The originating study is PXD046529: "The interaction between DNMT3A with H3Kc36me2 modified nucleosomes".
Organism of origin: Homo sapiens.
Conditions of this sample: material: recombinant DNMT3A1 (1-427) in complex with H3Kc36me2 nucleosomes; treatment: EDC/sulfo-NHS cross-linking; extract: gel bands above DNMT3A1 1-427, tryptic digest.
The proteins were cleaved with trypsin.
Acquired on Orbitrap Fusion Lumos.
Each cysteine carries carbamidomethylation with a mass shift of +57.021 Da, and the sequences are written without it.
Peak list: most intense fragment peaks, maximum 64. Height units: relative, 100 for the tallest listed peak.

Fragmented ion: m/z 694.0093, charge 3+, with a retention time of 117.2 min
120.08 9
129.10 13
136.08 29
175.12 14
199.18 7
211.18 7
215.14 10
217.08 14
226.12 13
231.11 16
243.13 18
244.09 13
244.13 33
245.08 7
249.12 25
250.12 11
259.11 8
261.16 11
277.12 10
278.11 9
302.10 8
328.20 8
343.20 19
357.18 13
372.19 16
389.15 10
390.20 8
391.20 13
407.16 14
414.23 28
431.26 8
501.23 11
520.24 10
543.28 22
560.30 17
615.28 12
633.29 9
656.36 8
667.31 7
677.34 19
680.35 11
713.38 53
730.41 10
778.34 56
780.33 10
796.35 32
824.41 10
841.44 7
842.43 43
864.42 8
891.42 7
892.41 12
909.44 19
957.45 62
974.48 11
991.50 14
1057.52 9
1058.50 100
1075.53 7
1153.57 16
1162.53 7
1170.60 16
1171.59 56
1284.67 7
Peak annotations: no assignments
Possible peptides: no peptide assigned